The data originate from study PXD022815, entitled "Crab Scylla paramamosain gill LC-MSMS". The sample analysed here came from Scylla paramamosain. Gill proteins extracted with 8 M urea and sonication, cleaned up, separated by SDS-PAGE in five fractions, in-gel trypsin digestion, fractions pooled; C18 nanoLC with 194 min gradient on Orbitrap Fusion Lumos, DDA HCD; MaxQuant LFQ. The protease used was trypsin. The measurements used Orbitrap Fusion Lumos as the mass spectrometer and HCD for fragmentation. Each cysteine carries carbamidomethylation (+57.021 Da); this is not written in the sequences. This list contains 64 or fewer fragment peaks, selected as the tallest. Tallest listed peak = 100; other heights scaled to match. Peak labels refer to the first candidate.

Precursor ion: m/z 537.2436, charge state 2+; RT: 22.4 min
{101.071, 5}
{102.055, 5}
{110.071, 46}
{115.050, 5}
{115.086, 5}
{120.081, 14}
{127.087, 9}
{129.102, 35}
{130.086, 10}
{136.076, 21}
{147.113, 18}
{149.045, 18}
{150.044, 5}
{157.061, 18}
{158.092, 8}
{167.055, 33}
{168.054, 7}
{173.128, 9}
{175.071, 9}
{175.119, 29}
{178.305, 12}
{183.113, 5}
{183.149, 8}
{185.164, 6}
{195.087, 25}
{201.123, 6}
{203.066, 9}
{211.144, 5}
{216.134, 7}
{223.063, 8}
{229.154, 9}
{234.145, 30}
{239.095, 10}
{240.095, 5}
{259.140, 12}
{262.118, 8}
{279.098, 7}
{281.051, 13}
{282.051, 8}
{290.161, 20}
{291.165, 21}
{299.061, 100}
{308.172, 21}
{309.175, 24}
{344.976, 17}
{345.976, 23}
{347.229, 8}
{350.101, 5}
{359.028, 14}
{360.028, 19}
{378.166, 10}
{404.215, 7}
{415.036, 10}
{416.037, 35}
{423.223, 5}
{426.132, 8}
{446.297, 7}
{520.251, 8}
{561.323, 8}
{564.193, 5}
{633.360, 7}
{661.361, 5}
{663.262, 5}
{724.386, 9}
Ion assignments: 129.102 y1-H2O, 234.145 y2, 136.076 Imm-Y, 147.113 y1, 130.086 y1-NH3, 175.071 a2, 203.066 b2, 724.386 y6, 347.229 y3, 561.323 y5, 216.134 y2-H2O, 446.297 y4, 663.262 b6-CH4SO, 350.101 b3, 564.193 b5-CH4SO
Potential peptides:
* SDM[+15.9949]YDVISK (confidence 99%)
Modified residues: oxidation on M3; Molecular formula: C45H72N10O18S; Calculated mass: 1072.4747 Da; Cleavages seen: 7 of 8; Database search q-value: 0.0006; Source protein: omega-amidase (O3P69_007083, A0AAW0V465); Residues: 268-276; Taxon: Scylla paramamosain